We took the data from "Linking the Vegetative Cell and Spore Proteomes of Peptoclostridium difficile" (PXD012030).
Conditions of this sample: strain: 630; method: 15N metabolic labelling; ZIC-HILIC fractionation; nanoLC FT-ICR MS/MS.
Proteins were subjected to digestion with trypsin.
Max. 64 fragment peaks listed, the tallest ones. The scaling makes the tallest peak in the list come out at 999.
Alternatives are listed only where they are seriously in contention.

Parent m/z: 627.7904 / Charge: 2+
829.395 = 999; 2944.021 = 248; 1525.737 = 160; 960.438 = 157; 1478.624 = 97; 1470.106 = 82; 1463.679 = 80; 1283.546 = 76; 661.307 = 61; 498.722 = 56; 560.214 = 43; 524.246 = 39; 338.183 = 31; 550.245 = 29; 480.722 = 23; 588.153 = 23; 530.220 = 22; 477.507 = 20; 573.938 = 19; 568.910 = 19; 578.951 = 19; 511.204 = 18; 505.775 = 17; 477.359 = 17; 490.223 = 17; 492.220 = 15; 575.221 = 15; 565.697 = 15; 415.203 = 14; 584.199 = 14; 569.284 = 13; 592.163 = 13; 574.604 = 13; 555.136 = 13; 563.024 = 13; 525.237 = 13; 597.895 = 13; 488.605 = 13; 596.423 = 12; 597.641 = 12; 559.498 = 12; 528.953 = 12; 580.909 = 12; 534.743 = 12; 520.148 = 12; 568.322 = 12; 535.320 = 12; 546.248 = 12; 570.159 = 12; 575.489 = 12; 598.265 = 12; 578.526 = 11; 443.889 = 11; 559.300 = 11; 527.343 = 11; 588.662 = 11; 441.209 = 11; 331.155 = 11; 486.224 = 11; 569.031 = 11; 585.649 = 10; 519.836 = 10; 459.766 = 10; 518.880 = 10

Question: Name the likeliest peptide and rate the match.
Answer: {"FFMPAHGEYR": "99%"}

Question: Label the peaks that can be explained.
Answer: 331.155: y5++, 338.183: y2, 415.203: y7++, 480.722: y8++, 492.220: internal PAHGE, 524.246: y4, 661.307: y5, 829.395: y7, 960.438: y8

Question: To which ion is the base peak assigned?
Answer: The peak at m/z 829.395 belongs to y7, i.e. the last 7 residues (PAHGEYR), charge 1+.

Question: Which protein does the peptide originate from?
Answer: Ribonuclease J (rnj, Q18BF6), residues 388 to 397.

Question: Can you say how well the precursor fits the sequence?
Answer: A theoretical m/z of 627.7899 puts the error at +0.9 ppm.

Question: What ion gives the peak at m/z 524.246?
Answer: The ion at m/z 524.246 is y4, corresponding to the last 4 residues (GEYR), charge 1+.